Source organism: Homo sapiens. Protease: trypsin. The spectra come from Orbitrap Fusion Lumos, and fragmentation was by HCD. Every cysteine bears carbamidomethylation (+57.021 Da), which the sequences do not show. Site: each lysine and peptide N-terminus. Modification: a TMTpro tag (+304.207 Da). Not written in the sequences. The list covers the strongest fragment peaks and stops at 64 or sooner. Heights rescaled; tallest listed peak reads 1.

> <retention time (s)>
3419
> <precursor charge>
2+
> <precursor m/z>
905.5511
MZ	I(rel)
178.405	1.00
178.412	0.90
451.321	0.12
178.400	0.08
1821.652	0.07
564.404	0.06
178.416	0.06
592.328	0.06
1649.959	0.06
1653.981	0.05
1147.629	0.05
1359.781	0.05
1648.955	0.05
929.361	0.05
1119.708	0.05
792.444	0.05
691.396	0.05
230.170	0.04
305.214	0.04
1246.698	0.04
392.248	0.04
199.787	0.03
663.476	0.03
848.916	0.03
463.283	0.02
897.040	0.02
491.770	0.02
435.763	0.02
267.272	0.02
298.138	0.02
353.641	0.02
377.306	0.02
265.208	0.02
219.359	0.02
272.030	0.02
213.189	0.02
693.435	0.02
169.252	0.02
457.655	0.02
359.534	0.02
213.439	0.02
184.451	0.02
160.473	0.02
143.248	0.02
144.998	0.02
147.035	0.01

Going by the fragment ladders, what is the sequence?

Precursor m/z 905.5511, charge 2+, neutral mass 1809.088 Da.

Here is the y series, read from the C-terminus and starting from water plus a proton (19.018):
y1 451.321: +432.303 = K(+304.21)
y2 564.404: +113.083 = L/I
y3 663.476: +99.072 = V
y(n) 1119.708: +456.232 = residues left unassigned
The whole peptide (MH+) lies 690.39 above the last y ion, matching residues left unassigned

b series, read from the N-terminus, starting from a proton (1.007):
b1 392.248: +391.241 = S with the terminal +304.21
b2 463.283: +71.035 = A
b3 592.328: +129.045 = E
b4 691.396: +99.068 = V
b5 792.444: +101.048 = T
b(n) 1147.629: +355.185 = residues left unassigned
b(n) 1246.698: +99.069 = V
b(n) 1359.781: +113.083 = L/I
Between the last b ion and the whole peptide (MH+ - H2O): 432.30 = K(+304.21)

These steps get as far as SAEVT<355.185>VLK, leaving the gaps open. Mass does not tell L from I, so L stands for either.

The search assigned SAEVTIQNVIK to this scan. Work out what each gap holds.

355.185: IQN, 355.186 by calculation
Calculated mass 1809.086 Da; observed 1809.088 Da.

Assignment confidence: 99%
Interpreted peaks:
451.321 y1 +K
564.404 y2 +I
663.476 y3 +V
1119.708 y7
392.248 b1 +S
463.283 b2 +A
592.328 b3 +E
691.396 b4 +V
792.444 b5 +T
1147.629 b8 +IQN
1246.698 b9 +V
1359.781 b10 +I
897.040 precursor-NH3++
305.214 whole tag